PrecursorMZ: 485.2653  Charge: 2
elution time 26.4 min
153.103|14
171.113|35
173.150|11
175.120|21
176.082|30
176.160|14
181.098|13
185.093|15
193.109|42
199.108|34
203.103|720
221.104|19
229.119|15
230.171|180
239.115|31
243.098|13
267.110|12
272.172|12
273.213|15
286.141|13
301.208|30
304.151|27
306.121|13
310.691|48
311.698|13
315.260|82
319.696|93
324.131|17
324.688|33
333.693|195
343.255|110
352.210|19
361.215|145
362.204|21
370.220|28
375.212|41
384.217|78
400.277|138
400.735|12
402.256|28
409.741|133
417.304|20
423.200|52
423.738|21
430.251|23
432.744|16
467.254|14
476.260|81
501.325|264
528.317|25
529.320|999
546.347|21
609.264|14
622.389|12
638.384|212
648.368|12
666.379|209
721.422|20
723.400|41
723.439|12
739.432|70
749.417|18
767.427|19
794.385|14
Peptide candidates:
* [TMT6plex]-IGEHTPS [very strong]
Modified residues: a TMT 6/10/11-plex tag on the N-terminus; Chemical formula: C39[13C]4H69N10[15N]O14; Theoretical neutral mass: 968.5130 Da; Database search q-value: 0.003; Source protein: Fructose-bisphosphate aldolase A (Aldoa, P05064); Protein positions: 154-160; Taxon: Mus musculus; Observed mass: 968.516 Da
Explained peaks:
171.113: int(TP-CO)
181.098: int(TP-H2O)
185.093: y2-H2O
199.108: int(TP)
203.103: y2
221.104: int(HT-H2O)
230.171: intact tag
239.115: int(HT)
267.110: int(EH)
286.141: y3-H2O
304.151: y3
306.121: int(GEH-H2O)
315.260: a1
324.131: int(GEH)
324.688: b4-H2O++
333.693: b4++
343.255: b1
375.212: b5-H2O++
384.217: b5++
400.277: b2
423.200: y4-H2O
423.738: b6-H2O++
432.744: b6++
476.260: precursor-H2O++
501.325: a3
529.320: b3
609.264: y6-H2O
638.384: a4
648.368: b4-H2O
666.379: b4
739.432: a5
749.417: b5-H2O
767.427: b5

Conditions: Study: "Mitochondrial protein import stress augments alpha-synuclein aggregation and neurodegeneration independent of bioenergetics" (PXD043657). The analysed material came from Mus musculus. Sample details: material: spinal cord, Triton X-100 insoluble fraction; extract: 0.5% Triton X-100 insoluble fraction. Proteins were digested with trypsin. MS instrument: Orbitrap Fusion Lumos.